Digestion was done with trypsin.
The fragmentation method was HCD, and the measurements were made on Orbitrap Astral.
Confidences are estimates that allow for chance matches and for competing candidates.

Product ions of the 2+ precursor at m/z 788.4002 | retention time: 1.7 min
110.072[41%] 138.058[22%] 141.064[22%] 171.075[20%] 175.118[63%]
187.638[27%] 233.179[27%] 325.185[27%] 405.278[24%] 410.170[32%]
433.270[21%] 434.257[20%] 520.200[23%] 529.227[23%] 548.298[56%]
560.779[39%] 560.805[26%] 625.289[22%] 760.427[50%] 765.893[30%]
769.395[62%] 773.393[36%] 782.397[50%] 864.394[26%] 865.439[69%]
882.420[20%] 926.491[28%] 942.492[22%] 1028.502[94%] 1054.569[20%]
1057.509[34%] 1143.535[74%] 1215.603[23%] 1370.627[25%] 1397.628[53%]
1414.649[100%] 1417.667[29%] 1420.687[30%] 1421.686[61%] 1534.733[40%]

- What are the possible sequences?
  [+304.2071]-QDYASTSASVSR
Probability: 0.99

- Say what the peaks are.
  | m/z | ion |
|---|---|
| 175.118 | y1 |
| 405.278 | a1 |
| 433.270 | b1 |
| 548.298 | b2 |
| 782.397 | b4 |
| 865.439 | y9 |
| 1028.502 | y10 |
| 1057.509 | b7 |
| 1143.535 | y11 |

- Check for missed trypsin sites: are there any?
  No site was missed.

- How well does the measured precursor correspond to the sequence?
  Theoretical m/z = 788.4003, thus error = -0.2 ppm.

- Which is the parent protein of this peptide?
  SLAIN motif-containing protein 1 (SLAIN1, Q8ND83), residues 287 to 298.